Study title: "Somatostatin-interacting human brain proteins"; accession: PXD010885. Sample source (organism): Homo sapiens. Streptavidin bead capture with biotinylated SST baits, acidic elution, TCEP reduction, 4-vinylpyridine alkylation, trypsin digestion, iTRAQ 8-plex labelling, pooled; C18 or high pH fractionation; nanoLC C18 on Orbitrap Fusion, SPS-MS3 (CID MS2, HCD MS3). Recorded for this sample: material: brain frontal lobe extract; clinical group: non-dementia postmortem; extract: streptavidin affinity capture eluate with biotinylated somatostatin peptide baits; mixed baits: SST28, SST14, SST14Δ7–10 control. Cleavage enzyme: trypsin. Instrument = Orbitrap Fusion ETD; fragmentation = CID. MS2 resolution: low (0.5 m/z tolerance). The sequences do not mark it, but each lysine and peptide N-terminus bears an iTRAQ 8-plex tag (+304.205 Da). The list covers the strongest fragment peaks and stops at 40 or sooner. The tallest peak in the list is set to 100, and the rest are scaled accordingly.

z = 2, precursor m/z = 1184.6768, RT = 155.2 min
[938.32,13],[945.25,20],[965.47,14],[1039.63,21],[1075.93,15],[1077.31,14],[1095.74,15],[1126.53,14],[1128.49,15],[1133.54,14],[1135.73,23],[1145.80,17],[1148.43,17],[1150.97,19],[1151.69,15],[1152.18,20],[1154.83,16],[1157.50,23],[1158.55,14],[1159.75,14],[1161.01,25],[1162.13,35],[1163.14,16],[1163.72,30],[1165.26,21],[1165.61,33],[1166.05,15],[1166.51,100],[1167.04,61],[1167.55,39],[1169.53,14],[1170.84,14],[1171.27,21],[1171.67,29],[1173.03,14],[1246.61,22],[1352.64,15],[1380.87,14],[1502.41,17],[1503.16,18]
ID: IIAATIENAQPILQIDNAR (confidence 60%)
Precursor neutral mass: 2367.339 Da
Peak labels: 1039.63 is y9, 1352.64 is y12